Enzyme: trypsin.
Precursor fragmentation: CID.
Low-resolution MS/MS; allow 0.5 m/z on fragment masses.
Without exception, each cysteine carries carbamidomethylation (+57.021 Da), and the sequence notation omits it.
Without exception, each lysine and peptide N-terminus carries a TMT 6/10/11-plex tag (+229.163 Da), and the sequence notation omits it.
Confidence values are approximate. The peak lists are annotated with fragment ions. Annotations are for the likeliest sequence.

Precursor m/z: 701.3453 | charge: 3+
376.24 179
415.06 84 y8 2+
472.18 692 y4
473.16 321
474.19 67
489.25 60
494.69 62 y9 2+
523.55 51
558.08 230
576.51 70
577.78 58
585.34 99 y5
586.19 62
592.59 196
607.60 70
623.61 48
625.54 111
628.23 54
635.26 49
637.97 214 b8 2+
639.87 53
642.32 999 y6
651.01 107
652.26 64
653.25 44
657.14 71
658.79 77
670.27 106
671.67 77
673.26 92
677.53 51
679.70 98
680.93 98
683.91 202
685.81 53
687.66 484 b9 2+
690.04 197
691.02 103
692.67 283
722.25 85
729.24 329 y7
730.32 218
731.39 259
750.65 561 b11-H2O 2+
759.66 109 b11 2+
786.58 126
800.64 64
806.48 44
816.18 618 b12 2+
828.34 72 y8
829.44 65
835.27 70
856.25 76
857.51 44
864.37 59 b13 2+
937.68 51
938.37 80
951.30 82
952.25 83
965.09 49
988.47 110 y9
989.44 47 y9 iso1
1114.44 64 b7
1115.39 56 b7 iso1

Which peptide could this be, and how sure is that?
ILGDCYYCVSGLPEAR
Estimated confidence: 99%
Other possibilities: none

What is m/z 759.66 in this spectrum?
Peak at m/z 759.66, assigned b11 2+: the first 11 residues (ILGDCYYCVSG), charge 2+.

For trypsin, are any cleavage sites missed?
Zero.

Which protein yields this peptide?
Adenylate cyclase type 5 (ADCY5, O95622), residues 515 to 530; number of other genes with the same peptide: 1.